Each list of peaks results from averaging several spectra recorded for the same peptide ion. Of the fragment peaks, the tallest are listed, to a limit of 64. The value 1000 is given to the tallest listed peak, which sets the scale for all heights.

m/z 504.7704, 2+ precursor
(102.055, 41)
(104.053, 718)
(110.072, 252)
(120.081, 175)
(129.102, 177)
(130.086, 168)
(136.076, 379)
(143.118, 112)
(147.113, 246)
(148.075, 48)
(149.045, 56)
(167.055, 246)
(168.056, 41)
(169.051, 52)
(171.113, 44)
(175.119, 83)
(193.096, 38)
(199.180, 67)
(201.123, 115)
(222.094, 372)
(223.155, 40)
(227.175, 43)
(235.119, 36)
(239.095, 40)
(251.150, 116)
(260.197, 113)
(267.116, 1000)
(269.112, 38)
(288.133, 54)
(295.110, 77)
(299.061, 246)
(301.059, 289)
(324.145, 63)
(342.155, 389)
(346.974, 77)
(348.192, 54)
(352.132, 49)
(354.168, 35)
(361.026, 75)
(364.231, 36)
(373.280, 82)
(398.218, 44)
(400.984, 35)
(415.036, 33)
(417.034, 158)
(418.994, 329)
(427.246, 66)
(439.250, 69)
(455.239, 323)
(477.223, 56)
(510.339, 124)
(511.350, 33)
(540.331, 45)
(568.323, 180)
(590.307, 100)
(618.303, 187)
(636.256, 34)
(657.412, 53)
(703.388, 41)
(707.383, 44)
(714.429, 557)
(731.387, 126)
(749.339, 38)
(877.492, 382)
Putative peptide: MYGFHLLK
Posterior probability: 0.99
Also possible: none close
Calculated monoisotopic mass: 1007.5263 Da
Explained intensity: 61%
Organism: Escherichia coli
Fragment assignments: imm M 104.053; imm H 110.072; imm F 120.081; y1-H2O 129.102; y1-NH3 130.086; imm Y 136.076; y1 147.113; LL-CO internal 199.180; HL-CO internal 223.155; LL internal 227.175; HL internal 251.150; y2 260.197; a2 267.116; b2 295.110; GFH internal 342.155; b3 352.132; HLL internal 364.231; y3 373.280; FHL internal 398.218; y7^2 439.250; GFHL internal 455.239; y4 510.339; y4+i 511.350; b5 636.256; y5 657.412; y6 714.429; b6 749.339; y7 877.492

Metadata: Biological source: Escherichia coli. Note that fragmentation was by HCD.